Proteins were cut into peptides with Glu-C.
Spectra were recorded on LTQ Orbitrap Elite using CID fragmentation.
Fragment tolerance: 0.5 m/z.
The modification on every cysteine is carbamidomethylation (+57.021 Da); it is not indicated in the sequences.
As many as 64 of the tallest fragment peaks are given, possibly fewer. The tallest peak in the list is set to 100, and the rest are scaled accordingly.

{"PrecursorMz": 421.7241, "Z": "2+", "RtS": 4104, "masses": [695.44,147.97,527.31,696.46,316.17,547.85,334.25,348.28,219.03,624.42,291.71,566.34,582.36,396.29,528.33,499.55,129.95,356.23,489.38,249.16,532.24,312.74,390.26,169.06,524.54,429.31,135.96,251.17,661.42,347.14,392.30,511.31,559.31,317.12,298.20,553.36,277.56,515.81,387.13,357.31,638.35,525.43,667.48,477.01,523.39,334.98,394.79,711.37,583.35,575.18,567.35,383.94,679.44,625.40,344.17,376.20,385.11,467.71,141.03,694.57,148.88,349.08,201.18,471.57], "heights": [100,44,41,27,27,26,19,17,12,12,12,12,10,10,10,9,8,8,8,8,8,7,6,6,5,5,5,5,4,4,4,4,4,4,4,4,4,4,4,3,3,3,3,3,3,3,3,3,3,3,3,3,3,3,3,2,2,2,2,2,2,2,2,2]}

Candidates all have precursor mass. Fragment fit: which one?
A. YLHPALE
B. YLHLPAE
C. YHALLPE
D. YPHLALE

Option: B; peptide: YLHLPAE. Ion matches (b and y): 10 for A, 12 for B, 5 for C and 7 for D.

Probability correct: 0.99
Peaks accounted for:
147.97,y1
219.03,y2
316.17,y3
429.31,y4
566.34,y5
679.44,y6
527.31,b4
624.42,b5
695.44,b6
348.28,b6²⁺
298.20,y3-H2O
661.42,y6-H2O
396.29,b3-H2O
249.16,a2
528.33,b4 isotope
567.35,y5 isotope
625.40,b5 isotope
696.46,b6 isotope